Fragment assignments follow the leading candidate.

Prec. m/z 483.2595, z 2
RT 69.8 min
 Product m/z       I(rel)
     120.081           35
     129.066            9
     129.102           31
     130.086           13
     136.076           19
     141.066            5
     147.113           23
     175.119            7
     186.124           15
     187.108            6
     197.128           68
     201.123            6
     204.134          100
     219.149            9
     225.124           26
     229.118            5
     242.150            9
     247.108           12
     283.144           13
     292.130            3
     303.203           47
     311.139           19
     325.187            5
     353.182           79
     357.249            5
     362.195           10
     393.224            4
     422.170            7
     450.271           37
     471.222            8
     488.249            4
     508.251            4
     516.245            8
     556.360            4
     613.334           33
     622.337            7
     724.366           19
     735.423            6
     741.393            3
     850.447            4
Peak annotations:
147.11: y1
204.13: y2
303.20: y3
450.27: y4
613.33: y5
741.39: y6
225.12: b2
353.18: b3
516.25: b4
129.10: y1-H2O
130.09: y1-NH3
186.12: y2-H2O
187.11: y2-NH3
724.37: y6-NH3
197.13: a2
325.19: a3
488.25: a4
242.15: internal LQ
283.14: internal YF-CO
292.13: internal QY
311.14: internal YF
120.08: imm. F
136.08: imm. Y
Match: [Gln->pyro-Glu]-QLQYFVGK - confident
Modifications: cyclisation to pyroglutamate on the N-terminus | Formula: C47H68N10O12 | Error: +2.7 ppm | Bond coverage: 6 of 7 | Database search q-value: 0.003 | Order not shown by the fragments: Q1-L2

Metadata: Proteolysis: trypsin. MS/MS on Orbitrap Exploris 480, fragmentation by HCD.